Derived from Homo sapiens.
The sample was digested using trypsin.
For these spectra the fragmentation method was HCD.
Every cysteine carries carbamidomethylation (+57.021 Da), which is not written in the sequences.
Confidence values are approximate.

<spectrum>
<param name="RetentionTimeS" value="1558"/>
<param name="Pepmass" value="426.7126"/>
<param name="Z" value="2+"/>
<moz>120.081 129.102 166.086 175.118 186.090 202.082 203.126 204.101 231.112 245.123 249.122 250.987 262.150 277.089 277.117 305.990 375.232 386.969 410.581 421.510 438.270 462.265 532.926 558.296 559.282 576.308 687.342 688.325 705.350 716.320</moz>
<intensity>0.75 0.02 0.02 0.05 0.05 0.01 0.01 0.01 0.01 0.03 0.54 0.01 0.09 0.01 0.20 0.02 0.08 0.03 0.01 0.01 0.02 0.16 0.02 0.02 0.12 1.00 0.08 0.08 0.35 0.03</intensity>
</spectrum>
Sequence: FENSISR
Conf.: firm, 99%
Modified residues: none; Calculated mass: 851.4137 Da; Share of listed intensity explained: 92%; Bond coverage: 6 of 6; From protein: Coiled-coil domain-containing protein 110 (CCDC110, Q8TBZ0); Species: Homo sapiens; Neutral mass: 851.411 Da; Stretches of unproven order: none
Peak identities:
y1: 175.118
y2: 262.150
y3: 375.232
y4: 462.265
y5: 576.308
y6: 705.350
b2: 277.117
y2-NH3: 245.123
y5-H2O: 558.296
y5-NH3: 559.282
y6-H2O: 687.342
y6-NH3: 688.325
a2: 249.122
int. NS: 202.082
Imm-F: 120.081